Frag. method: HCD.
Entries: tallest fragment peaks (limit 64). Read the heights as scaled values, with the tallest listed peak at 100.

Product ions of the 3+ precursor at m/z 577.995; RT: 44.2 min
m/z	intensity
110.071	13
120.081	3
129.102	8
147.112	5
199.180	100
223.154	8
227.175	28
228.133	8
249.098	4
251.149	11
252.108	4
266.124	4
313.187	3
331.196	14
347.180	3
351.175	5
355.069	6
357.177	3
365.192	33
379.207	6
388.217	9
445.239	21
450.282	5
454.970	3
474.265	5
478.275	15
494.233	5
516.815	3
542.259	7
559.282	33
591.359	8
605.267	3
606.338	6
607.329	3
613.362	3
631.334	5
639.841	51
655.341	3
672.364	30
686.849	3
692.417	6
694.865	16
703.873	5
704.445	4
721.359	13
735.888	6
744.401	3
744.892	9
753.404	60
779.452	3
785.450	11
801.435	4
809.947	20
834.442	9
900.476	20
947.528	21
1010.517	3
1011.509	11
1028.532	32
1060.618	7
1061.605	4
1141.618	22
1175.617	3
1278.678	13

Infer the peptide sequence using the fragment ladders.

Converting the precursor at m/z 577.995 (3+) to neutral mass gives 1730.963 Da.

Reading from the C-terminal end, the y series starts at water plus a proton (19.018):
y1 147.112: +128.094 = K
y3 331.196: +184.084 = tentatively P + S, order unknown
y4 388.217: +57.021 = G
y5 445.239: +57.022 = G
y6 559.282: +114.043 = N
y7 672.364: +113.082 = L/I
y8 785.450: +113.086 = L/I
y9 900.476: +115.026 = D
y10 1028.532: +128.056 = Q
y11 1141.618: +113.086 = L/I
y12 1278.678: +137.060 = H
MH+ exceeds the last y ion by 453.29, corresponding to an unassigned stretch

b ladder from the N-terminus, baseline proton = 1.007:
b2 227.175: +226.168 = possibly L/I + L/I
b(n) 591.359: +364.184 = an unassigned stretch
b(n) 704.445: +113.086 = L/I
b(n) 947.528: +243.083 = tentatively D + Q, or E + N, or G + W, order unknown
b(n) 1060.618: +113.090 = L/I

The complement of y 1278.678 lies 227.12 from b 227.175: tentatively A + R, or L/I + N, or Q + V, order unknown

Putting the steps together: (226.168 Da)(227.12 Da)HLQDLLNGG(184.084 Da)K. This is not a full sequence. Read L as L or I.

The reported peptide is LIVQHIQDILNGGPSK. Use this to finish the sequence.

LI accounts for the 226.168 gap (calc. 226.168).
VQ accounts for the 227.12 gap (calc. 227.127).
PS accounts for the 184.084 gap (calc. 184.085).
The whole peptide comes to 1730.968 Da, against 1730.963 measured.

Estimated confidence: confident
Fragment assignments: {"immonium H": 110.071, "y1-H2O": 129.102, "y1": 147.112, "a2": 199.180, "HI-CO internal": 223.154, "b2": 227.175, "VQ internal": 228.133, "HI internal": 251.149, "QH internal": 266.124, "y3-H2O": 313.187, "y3": 331.196, "IQD internal": 357.177, "VQH internal": 365.192, "QHI internal": 379.207, "y4": 388.217, "y5": 445.239, "b8++": 474.265, "IVQH internal": 478.275, "HIQD internal": 494.233, "y6-NH3": 542.259, "y6": 559.282, "b5": 591.359, "y12-NH3++": 631.334, "y12++": 639.841, "y7-NH3": 655.341, "y7": 672.364, "y13-H2O++": 694.865, "y13++": 703.873, "b6": 704.445, "y14-H2O++": 744.401, "y14-NH3++": 744.892, "y14++": 753.404, "y8": 785.450, "y15-NH3++": 801.435, "y15++": 809.947, "y9": 900.476, "b8": 947.528, "y10-H2O": 1010.517, "y10-NH3": 1011.509, "y10": 1028.532, "b9": 1060.618, "y11": 1141.618, "y12": 1278.678}